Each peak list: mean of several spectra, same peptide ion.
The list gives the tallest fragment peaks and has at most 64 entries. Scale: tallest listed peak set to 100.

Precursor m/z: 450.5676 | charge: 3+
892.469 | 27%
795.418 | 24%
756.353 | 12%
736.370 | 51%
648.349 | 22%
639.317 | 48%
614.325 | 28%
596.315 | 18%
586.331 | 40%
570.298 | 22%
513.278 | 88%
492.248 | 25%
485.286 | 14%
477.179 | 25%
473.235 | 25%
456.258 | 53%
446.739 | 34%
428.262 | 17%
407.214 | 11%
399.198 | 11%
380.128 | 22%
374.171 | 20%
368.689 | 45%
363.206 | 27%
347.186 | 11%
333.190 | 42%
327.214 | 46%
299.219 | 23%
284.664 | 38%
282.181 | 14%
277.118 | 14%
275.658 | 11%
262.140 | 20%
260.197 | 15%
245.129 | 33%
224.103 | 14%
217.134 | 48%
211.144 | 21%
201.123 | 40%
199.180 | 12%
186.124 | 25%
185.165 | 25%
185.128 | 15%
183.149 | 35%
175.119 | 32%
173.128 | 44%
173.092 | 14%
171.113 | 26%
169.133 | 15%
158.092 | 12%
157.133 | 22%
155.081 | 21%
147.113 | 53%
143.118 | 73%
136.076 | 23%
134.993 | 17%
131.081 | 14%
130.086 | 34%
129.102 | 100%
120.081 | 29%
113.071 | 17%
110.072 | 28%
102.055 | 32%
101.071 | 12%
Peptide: RAVEGTPFECLK, probability 99%
Monoisotopic mass: 1348.6809 Da
Protein: Large ribosomal subunit protein uL10 (rplJ, P0A7J3)
Matched peaks:
y1 +K	147.113
y2 +L	260.197
y3 +C	363.206
y4 +E	492.248
y5 +F	639.317
y6 +P	736.370
y6 2+	368.689
b3 +RAV	327.214
b4 +E	456.258
b5 +G	513.278
b6 +T	614.325
y1-H2O	129.102
y1-NH3	130.086
b6-H2O	596.315
b7-H2O 2+	347.186
a3	299.219
a4	428.262
a5	485.286
a6	586.331
int PFE	374.171
int FEC	380.128
int PFEC	477.179
Imm-E	102.055
Imm-F	120.081

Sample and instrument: Sample organism: Escherichia coli. Fragmentation type: HCD.